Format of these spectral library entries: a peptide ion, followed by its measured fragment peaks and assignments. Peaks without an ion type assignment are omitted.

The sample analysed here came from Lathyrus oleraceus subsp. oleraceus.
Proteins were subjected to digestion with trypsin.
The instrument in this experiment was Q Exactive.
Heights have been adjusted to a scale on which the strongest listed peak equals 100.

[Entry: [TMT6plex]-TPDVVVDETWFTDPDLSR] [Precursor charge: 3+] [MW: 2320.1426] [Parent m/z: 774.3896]
|peak_mz|INTENSITY (%)|assignment|
|---:|---:|---:|
|120.081|13|immonium F|
|158.092|3|y1-NH3|
|159.092|46|immonium W|
|175.119|16|y1|
|185.092|4|PD-CO internal|
|201.123|3|LS internal|
|213.087|19|PD internal|
|215.102|5|DV internal|
|217.082|4|TD internal|
|230.170|28|cleaved tag|
|245.077|7|DE internal|
|245.124|5|y2-NH3|
|260.140|3|TW-CO internal|
|262.151|4|y2|
|288.134|3|TW internal|
|303.223|7|a1|
|312.156|4|PDV internal|
|314.171|2|DVV internal|
|326.171|5|PDL internal|
|328.114|9|DPD internal|
|331.218|20|b1|
|357.224|2|y3-H2O|
|375.235|38|y3|
|413.203|3|PDLS internal|
|543.298|59|b3|
|569.304|3|y5-H2O|
|570.287|7|y5-NH3|
|587.314|100|y5|
|614.372|4|a4|
|642.366|64|b4|
|702.341|3|y6|
|713.438|9|a5|
|741.435|52|b5|
|803.389|9|y7|
|840.502|12|b6|
|950.458|11|y8|
|955.530|18|b7|
|1084.574|7|b8|
|1136.536|3|y9|
|1167.605|9|b9-H2O|
|1353.689|6|b10-H2O|
Match probability: 0.99

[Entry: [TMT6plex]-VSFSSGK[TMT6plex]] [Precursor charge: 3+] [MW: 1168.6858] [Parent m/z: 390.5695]
|peak_mz|INTENSITY (%)|assignment|
|---:|---:|---:|
|120.081|72|immonium F|
|188.641|2|y1^2|
|230.170|73|cleaved tag|
|301.244|32|a1|
|329.239|58|b1|
|376.276|37|y1|
|388.276|19|a2|
|398.260|18|b2-H2O|
|415.286|9|y2-H2O|
|416.270|100|b2|
|433.297|64|y2|
|502.317|3|y3-H2O|
|520.329|25|y3|
|535.344|22|a3|
|545.326|5|b3-H2O|
|563.339|22|b3|
|632.360|4|b4-H2O|
Match probability: 0.95

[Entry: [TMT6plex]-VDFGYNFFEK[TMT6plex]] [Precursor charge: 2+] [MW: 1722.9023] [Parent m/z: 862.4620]
|peak_mz|INTENSITY (%)|assignment|
|---:|---:|---:|
|120.081|9|immonium F|
|136.075|6|immonium Y|
|230.170|100|cleaved tag|
|301.243|24|a1|
|320.124|3|DFG internal|
|329.238|17|b1|
|335.135|2|GYN internal|
|376.275|28|y1|
|444.265|60|b2|
|482.204|2|FGYN internal|
|487.308|3|y2-H2O|
|505.318|11|y2|
|563.338|7|a3|
|591.333|11|b3|
|648.355|20|b4|
|652.386|16|y3|
|783.423|15|a5|
|799.454|8|y4|
|811.420|11|b5|
|897.468|6|a6|
|913.495|5|y5|
|925.462|25|b6|
|1044.537|7|a7|
|1072.528|9|b7|
|1076.564|3|y6|
|1133.583|3|y7|
|1191.609|3|a8|
|1219.601|3|b8|
|1280.653|6|y8|
|1395.687|4|y9|
|1723.908|10|precursor|
Match probability: 0.99